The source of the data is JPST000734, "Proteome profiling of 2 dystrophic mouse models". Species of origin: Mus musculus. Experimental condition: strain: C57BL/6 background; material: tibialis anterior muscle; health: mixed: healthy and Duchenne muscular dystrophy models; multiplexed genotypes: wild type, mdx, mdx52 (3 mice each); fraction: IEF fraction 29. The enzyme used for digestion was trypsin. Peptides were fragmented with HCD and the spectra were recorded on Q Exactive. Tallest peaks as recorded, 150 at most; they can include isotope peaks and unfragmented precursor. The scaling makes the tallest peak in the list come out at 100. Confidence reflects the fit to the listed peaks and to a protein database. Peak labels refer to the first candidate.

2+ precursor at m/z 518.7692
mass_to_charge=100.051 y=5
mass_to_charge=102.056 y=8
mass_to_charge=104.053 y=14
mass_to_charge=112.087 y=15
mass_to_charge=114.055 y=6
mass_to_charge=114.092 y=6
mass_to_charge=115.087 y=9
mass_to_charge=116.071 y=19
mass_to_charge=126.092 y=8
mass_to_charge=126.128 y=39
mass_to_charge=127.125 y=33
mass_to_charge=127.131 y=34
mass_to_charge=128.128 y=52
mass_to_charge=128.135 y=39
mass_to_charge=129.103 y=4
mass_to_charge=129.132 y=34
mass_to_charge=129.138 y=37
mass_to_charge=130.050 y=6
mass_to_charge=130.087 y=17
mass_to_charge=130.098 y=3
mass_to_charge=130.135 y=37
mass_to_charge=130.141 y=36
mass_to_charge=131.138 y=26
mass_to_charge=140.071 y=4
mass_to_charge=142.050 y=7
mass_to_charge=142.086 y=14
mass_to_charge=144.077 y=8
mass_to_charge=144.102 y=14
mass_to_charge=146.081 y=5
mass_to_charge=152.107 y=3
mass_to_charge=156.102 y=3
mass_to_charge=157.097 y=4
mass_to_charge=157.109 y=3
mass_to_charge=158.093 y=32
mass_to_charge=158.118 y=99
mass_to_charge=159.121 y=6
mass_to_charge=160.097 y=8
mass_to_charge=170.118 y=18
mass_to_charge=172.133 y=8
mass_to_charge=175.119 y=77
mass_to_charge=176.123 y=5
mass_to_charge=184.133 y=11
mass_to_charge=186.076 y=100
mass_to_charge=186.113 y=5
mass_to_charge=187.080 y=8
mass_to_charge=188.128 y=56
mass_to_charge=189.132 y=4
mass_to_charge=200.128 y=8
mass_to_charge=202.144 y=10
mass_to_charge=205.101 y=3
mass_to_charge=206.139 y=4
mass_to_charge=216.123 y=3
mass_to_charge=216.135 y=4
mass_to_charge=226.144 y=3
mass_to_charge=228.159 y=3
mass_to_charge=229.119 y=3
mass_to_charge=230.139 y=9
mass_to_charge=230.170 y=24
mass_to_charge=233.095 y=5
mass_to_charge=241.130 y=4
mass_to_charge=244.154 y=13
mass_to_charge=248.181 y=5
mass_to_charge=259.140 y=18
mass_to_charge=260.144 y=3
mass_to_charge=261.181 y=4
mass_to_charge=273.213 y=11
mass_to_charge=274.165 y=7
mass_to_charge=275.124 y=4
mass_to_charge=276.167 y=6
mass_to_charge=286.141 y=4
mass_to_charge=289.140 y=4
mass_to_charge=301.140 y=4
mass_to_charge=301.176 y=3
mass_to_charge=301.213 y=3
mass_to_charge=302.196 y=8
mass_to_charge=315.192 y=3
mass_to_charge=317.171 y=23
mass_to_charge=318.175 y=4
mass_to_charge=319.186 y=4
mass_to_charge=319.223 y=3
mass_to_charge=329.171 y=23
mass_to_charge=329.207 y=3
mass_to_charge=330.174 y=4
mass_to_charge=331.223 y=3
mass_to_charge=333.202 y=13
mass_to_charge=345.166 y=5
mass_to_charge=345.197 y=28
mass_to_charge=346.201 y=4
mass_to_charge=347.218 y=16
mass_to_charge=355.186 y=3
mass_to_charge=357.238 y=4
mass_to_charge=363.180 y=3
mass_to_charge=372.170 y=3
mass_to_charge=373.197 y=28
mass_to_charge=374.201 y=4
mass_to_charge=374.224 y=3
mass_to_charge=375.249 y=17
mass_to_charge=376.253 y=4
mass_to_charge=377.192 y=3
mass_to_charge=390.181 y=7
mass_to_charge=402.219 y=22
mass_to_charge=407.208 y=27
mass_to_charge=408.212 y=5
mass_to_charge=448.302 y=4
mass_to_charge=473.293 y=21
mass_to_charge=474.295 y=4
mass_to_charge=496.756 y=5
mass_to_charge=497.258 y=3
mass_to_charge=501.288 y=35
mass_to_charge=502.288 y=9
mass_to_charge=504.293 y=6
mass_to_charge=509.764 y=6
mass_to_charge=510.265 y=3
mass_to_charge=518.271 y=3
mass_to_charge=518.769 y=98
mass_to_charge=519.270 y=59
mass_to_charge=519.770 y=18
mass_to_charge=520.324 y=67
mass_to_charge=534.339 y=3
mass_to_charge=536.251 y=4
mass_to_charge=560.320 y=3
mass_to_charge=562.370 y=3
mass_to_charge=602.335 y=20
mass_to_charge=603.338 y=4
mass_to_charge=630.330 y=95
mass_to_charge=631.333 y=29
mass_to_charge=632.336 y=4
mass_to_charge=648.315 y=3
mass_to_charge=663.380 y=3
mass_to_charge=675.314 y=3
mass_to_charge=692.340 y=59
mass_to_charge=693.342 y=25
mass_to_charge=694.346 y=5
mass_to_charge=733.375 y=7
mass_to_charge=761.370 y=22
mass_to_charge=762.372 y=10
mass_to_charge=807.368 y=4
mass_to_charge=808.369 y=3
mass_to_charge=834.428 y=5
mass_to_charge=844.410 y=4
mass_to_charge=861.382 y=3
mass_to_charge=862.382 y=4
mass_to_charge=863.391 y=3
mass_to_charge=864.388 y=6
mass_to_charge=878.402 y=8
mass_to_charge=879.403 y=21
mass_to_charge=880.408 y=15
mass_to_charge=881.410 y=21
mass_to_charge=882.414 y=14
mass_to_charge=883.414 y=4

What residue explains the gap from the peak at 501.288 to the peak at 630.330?
Subtraction gives 129.042, which matches the residue mass of glutamate (E) (129.043).

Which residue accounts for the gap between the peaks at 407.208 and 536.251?
Gap 129.043: glutamate (E), residue mass 129.043.

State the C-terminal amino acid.
R, that is, arginine.

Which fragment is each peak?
{"518.769": "parent++", "630.330": "b(4)+", "175.119": "y(1)+", "519.270": "parent++ isotope", "692.340": "y(6)+", "128.128": "reporter", "126.128": "reporter", "128.135": "reporter", "130.135": "reporter", "129.138": "reporter", "130.141": "reporter", "501.288": "b(3)+", "127.131": "reporter", "129.132": "reporter", "127.125": "reporter", "158.093": "y(1)-NH3+", "631.333": "b(4)+ isotope", "345.197": "b(1)+", "407.208": "y(3)+", "131.138": "reporter", "693.342": "y(6)+ isotope", "230.170": "cleaved tag", "761.370": "b(5)+", "402.219": "b(2)+", "473.293": "a(3)+", "602.335": "a(4)+", "519.770": "parent++ 2nd isotope", "259.140": "y(2)-NH3+", "112.087": "imm R-NH3", "104.053": "imm M", "762.372": "b(5)+ isotope", "502.288": "b(3)+ isotope", "102.056": "imm E", "390.181": "y(3)-NH3+", "733.375": "a(5)+", "276.167": "y(2)+", "509.764": "parent-H2O++", "694.346": "y(6)+ 2nd isotope", "176.123": "y(1)+ isotope", "408.212": "y(3)+ isotope", "632.336": "b(4)+ 2nd isotope", "474.295": "a(3)+ isotope", "603.338": "a(4)+ isotope", "844.410": "b(6)-H2O+", "346.201": "b(1)+ isotope", "536.251": "y(4)+", "286.141": "internal GVE", "510.265": "parent-H2O++ isotope", "157.109": "y(1)-H2O+", "675.314": "y(6)-NH3+", "260.144": "y(2)-NH3+ isotope", "374.224": "a(2)+"}

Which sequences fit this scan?
(+229.16)-DGVEMTR
Est. probability: 99%

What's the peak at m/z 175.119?
m/z 175.119: y(1)+, the last residue (R), charge 1+.